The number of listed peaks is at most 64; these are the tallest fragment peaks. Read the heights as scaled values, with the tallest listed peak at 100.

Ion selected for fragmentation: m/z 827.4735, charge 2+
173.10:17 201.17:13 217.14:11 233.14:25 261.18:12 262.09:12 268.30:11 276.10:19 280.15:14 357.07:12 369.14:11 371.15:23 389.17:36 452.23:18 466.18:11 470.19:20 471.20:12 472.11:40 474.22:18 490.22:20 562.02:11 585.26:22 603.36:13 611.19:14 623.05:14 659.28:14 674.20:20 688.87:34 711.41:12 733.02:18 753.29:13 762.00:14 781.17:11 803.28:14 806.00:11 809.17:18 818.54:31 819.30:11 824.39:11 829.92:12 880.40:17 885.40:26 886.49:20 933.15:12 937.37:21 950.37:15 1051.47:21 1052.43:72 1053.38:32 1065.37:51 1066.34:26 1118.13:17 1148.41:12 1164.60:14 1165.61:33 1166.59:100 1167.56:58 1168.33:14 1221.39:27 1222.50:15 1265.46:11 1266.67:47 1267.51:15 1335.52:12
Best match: IFQTLNGAVDEVVLK[Label:13C(6)15N(2)] (prob. 0.90)
Precursor error: +5.8 ppm
Intensity explained: 25%
Bonds covered: 9 of 14
Neutral mass: 1652.932 Da
Order taken from the database: I1-F2, V9-E11, L14-K15
Peak assignments: 472.11 b4-H2O; 389.17 b3; 818.54 precursor-H2O++; 233.14 a2; 371.15 b3-H2O; 585.26 b5-H2O; 937.37 y9; 1051.47 y10; 490.22 b4; 809.17 y7; 880.40 y8; 1164.60 y11; 603.36 b5; 261.18 b2; 268.30 y2; 466.18 y4; 1265.46 y12

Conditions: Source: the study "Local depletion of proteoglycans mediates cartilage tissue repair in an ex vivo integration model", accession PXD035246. The sample was taken from Sus scrofa domesticus. Protein cleavage by trypsin. Acquired on Orbitrap Fusion Lumos with HCD. The fragment scans are low resolution (about ±0.5 m/z).